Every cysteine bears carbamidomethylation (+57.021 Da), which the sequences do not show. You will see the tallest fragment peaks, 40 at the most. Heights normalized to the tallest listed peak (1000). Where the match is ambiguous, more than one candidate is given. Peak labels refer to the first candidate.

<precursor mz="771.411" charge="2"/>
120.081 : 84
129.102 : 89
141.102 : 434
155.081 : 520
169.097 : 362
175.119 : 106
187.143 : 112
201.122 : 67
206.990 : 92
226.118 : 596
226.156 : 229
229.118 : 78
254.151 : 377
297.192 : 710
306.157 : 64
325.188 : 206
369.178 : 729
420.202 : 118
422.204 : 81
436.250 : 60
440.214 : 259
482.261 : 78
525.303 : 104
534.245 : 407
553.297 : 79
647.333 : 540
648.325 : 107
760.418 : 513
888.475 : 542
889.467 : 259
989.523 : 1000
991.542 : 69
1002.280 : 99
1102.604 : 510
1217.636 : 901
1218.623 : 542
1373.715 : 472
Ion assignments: y8 989.523; y10 1217.636; int PGVD 369.178; a4 297.192; b3 226.118; y7 888.475; y5 647.333; int PG 155.081; y6 760.418; y9 1102.604; y12 1373.715; a2 141.102; y4 534.245; int PGV 254.151; b2 169.097; b5 440.214; b4 325.188; y3 420.202; y1 175.119; a6 525.303; b5-H2O 422.204; b6 553.297; int DL 229.118; int PGVDL 482.261; b10-NH3 991.542; int DL-CO 201.122; y2 306.157
Putative peptide: APGVDLTQLLNNMR
Confidence: 0.99
Formula: C65H112N20O21S
Theoretical neutral mass: 1540.8032 Da
Neutral mass: 1540.807 Da
Termini: one end was not made by the enzyme

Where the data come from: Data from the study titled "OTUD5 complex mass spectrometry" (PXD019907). Species: Homo sapiens. Experimental condition: strain: Hep3B; material: nuclear extract; genotype: stable Flag-OTUD5 overexpression; treatment: bait: Flag-OTUD5; medium: DMEM with 10% FBS; extract: anti-Flag M2 immunoprecipitation. The protein sample was treated with trypsin for digestion. Fragmentation by HCD; spectra measured on Q Exactive HF.